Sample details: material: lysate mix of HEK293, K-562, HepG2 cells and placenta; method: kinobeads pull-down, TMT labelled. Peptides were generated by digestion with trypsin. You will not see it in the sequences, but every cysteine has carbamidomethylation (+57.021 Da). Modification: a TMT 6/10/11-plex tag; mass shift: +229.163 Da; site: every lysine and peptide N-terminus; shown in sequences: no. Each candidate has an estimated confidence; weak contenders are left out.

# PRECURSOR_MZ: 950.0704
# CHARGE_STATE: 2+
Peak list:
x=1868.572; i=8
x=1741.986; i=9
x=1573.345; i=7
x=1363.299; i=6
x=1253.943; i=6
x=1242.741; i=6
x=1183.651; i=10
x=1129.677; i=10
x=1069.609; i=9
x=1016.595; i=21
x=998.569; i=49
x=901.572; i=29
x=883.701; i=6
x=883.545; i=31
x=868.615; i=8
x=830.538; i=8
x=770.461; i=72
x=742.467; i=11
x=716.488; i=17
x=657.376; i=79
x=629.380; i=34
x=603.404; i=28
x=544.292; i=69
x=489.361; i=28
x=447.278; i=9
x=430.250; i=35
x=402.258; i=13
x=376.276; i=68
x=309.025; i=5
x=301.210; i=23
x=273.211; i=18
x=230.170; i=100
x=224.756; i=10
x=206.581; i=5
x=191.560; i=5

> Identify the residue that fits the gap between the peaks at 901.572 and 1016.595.
Peak-to-peak difference 115.023; matches aspartate (D), residue mass 115.027.

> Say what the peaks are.
230.170 is cleaved tag | 657.376 is b4+ | 770.461 is b5+ | 544.292 is b3+ | 376.276 is y1+ | 998.569 is b7+ | 430.250 is b2+ | 629.380 is a4+ | 883.545 is b6+ | 901.572 is y6+ | 489.361 is y2+ | 603.404 is y3+ | 301.210 is b1+ | 1016.595 is y7+ | 273.211 is a1+ | 716.488 is y4+ | 402.258 is a2+ | 742.467 is a5+ | 1129.677 is y8+ | 1183.651 is b9+ | 1069.609 is b8+ | 830.538 is y5+

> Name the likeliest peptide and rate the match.
AENLLLDANLNIK (99%)

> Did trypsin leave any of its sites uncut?
No, none.

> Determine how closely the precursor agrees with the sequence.
The theoretical m/z is 950.0694, which gives an error of +1.0 ppm.

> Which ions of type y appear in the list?
y1, y2, y3, y4, y5, y6, y7 and y8.